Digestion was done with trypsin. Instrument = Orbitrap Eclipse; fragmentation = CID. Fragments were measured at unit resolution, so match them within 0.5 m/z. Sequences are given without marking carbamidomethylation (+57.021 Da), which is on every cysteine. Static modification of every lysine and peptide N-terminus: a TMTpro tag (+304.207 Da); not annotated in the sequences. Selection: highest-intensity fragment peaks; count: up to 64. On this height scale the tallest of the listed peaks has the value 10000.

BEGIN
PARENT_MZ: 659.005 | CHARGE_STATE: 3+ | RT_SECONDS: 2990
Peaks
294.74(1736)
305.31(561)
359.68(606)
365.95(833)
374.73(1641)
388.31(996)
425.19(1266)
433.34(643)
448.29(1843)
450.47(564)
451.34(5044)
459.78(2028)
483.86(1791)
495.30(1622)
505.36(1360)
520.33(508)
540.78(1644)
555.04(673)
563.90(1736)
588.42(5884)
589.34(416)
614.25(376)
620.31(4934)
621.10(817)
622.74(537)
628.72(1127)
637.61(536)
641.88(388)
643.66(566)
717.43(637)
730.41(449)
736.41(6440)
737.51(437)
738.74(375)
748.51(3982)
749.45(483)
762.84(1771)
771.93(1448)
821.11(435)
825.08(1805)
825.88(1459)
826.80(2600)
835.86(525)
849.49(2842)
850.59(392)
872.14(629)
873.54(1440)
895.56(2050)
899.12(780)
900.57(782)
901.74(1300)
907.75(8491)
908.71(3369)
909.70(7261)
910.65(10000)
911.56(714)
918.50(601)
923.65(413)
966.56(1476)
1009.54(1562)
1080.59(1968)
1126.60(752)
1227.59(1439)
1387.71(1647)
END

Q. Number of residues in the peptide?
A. It contains 12 residues.

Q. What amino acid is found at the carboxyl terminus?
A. It is lysine (K).

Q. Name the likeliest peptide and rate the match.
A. GASTDICAFCHK [very high, 99%]

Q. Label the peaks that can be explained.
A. 294.74 y2²⁺; 374.73 y3²⁺; 425.19 b6²⁺; 448.29 y4²⁺; 451.34 y1; 483.86 y5²⁺; 505.36 b7²⁺; 520.33 b3; 540.78 b8²⁺; 563.90 y6²⁺; 588.42 y2; 589.34 y2 M+1; 614.25 b9²⁺; 620.31 y7²⁺; 730.41 y3-H2O; 736.41 b5; 737.51 b5 M+1; 748.51 y3; 749.45 y3 M+1; 762.84 b11²⁺; 771.93 y10²⁺; 849.49 b6; 850.59 b6 M+1; 895.56 y4; 966.56 y5; 1009.54 b7; 1080.59 b8; 1126.60 y6; 1227.59 b9; 1387.71 b10

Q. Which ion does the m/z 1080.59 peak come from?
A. Peak m/z 1080.59 -> b8: the first 8 residues (GASTDICA), charge 1+.